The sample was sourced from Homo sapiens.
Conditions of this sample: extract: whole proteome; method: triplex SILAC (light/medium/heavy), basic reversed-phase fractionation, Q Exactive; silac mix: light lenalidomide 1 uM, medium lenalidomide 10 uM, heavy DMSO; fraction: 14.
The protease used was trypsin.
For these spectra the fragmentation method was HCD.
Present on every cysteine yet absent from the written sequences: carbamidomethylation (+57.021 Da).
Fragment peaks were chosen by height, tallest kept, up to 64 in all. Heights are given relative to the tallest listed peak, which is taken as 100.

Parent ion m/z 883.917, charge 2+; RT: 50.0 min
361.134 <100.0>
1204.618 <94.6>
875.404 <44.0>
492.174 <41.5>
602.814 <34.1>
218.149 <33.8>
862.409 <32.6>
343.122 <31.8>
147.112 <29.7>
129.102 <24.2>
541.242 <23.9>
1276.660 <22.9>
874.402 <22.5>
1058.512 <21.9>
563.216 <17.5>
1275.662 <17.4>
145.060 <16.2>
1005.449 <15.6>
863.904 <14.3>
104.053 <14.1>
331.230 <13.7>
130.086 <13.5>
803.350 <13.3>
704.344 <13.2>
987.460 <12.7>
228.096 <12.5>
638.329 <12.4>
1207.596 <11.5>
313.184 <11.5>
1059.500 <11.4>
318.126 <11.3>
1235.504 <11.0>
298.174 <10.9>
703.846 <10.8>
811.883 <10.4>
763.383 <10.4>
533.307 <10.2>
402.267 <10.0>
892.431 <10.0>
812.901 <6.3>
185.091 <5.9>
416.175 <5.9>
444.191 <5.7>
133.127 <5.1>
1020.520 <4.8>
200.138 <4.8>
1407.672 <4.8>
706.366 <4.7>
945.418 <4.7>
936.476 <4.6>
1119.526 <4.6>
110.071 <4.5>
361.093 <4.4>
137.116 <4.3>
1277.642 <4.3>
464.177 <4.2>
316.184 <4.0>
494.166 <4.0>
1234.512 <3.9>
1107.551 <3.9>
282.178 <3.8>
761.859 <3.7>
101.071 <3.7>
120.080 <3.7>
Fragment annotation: 104.053 (M immonium); 129.102 (y1-H2O); 130.086 (y1-NH3); 145.060 (b1); 147.112 (y1); 185.091 (int. PS); 200.138 (y2-H2O); 218.149 (y2); 228.096 (b2-H2O); 313.184 (int. PSK); 331.230 (y3); 343.122 (b3-H2O); 361.134 (b3); 402.267 (y4); 464.177 (a4); 492.174 (b4); 533.307 (y5); 563.216 (b5); 602.814 (y11^2+); 638.329 (y12^2+); 703.846 (y13^2+); 704.344 (y13^2+ isotope); 763.383 (y7); 811.883 (y15^2+); 875.404 (b8); 892.431 (y8); 1020.520 (y9); 1107.551 (y10); 1204.618 (y11); 1234.512 (b11); 1275.662 (y12); 1276.660 (y12 isotope)
Hits:
1. [Carbamyl]-TTDMAPSKETEMALAK (99%)
Modified residues: carbamylation on the N-terminus
Formula: C72H123N19O28S2
Calculated monoisotopic mass: 1765.8226 Da
Cleavages seen: 13 of 15
From protein: Microtubule-associated protein 4 (MAP4, P27816)
Observed mass: 1765.819 Da